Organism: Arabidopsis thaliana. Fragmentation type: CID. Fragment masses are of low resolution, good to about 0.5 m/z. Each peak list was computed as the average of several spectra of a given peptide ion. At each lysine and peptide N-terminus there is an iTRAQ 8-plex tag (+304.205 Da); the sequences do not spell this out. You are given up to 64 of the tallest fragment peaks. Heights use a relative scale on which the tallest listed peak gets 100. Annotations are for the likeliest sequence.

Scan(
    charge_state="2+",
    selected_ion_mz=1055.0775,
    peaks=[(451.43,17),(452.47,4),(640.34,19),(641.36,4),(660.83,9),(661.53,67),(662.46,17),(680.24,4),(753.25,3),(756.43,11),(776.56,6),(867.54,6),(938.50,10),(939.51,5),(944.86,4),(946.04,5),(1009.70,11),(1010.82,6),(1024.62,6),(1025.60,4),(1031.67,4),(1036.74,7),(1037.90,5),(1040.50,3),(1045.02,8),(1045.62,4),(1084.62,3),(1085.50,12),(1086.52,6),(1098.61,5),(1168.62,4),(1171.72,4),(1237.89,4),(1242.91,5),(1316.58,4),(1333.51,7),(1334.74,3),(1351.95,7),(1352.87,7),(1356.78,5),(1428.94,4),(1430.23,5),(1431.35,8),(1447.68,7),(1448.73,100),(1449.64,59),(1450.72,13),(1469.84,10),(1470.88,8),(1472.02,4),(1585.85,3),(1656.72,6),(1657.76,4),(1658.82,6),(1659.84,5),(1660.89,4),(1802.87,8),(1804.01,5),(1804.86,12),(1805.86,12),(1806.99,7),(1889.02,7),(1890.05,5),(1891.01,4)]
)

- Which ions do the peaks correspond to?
  y1	451.43
y3	661.53
y4	776.56
y6	1024.62
y7	1171.72
y9	1356.78
y10	1469.84
b3	640.34
b5	867.54
b6	938.50
b7	1085.50
b10	1448.73
b12	1658.82
b8-18	1168.62
b9-17	1316.58
y1 iso1	452.47
b3 iso1	641.36
y3 iso1	662.46
b6 iso1	939.51
y6 iso1	1025.60
b7 iso1	1086.52
b10 iso1	1449.64
y10 iso1	1470.88
b12 iso1	1659.84

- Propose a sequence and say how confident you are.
  GYDLNAFTFDPIK, secure

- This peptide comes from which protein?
  Thiamine thiazole synthase, chloroplastic (THI1, Q38814), residues 50 to 62.

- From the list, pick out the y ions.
  y1, y3, y4, y6, y7, y9 and y10.